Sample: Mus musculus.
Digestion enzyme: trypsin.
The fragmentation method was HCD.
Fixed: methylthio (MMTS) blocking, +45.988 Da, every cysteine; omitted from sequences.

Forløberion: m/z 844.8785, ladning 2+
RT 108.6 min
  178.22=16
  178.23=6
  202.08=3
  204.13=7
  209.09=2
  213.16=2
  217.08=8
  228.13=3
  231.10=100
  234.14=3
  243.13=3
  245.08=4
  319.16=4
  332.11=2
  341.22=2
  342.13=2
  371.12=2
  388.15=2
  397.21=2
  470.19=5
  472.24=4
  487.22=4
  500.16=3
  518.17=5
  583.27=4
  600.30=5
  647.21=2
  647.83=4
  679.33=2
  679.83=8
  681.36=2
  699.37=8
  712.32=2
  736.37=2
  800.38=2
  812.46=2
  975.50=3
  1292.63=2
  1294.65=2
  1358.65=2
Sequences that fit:
1. IVQGSDVLEADSDEPD (good, 90%)
Chemical formula: C69H109N17O32; Theoretical neutral mass: 1687.7425 Da; Error: -0.0 ppm; Backbone bonds with an ion: 6 of 15; Species: Mus musculus; Precursor neutral mass: 1687.742 Da; Termini: one end was not made by the enzyme
Peak annotations: 213.16 (b2), 217.08 (internal DE-CO), 228.13 (internal VQ), 231.10 (y2), 243.13 (internal LE), 245.08 (internal DE), 332.11 (internal SDE), 341.22 (b3), 342.13 (y3-H2O), 388.15 (internal QGSD), 583.27 (b6-NH3), 600.30 (b6), 681.36 (b7-H2O), 699.37 (b7), 812.46 (b8)